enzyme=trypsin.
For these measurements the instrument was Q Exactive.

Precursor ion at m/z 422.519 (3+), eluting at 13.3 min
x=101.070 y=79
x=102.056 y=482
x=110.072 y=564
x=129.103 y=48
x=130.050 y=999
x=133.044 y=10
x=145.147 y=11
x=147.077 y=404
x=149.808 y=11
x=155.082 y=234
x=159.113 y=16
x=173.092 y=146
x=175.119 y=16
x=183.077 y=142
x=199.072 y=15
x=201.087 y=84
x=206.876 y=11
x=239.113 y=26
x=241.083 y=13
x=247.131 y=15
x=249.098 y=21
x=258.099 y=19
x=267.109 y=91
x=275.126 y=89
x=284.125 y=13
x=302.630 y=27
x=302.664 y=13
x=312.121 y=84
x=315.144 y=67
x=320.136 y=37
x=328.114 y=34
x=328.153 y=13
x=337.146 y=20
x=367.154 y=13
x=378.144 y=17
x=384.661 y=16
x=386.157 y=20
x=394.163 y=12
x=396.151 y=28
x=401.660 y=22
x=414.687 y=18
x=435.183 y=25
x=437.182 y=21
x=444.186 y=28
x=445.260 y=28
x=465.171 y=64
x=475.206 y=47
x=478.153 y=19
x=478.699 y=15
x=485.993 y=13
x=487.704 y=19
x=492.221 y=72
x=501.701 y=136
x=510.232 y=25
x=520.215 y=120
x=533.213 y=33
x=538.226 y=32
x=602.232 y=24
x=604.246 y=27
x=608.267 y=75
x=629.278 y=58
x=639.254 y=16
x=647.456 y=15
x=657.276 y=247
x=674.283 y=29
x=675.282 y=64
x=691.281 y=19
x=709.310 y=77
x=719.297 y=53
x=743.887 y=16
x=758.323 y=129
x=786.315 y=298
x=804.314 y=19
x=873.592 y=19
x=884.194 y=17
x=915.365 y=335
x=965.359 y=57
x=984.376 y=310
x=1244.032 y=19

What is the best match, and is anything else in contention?
EAEAHHEESVQ (99%)

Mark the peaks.
imm(Q) (101.070); a1+ (102.056); imm(H) (110.072); y1-NH3+ (130.050); y1+ (147.077); a2+ (173.092); b2-H2O+ (183.077); b2+ (201.087); internal HE-CO (239.113); internal HH-CO (247.131); internal HE-H2O (249.098); internal HE (267.109); internal HH (275.126); b3-H2O+ (312.121); internal HEE-H2O (378.144); internal HEE (396.151); internal EAHH (475.206); b9-H2O++ (501.701); a5+ (510.232); b5-H2O+ (520.215); internal HHEE (533.213); b5+ (538.226); b6-H2O+ (657.276); b6+ (675.282); b7-H2O+ (786.315); b8-H2O+ (915.365)

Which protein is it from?
V-type ATP synthase alpha chain (atpA, A0AA87NS60, Treponema medium), residues 587 to 597.

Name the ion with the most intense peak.
The peak at m/z 130.050 comes from y1-NH3+, that is, the last residue (Q), charge 1+ after loss of ammonia.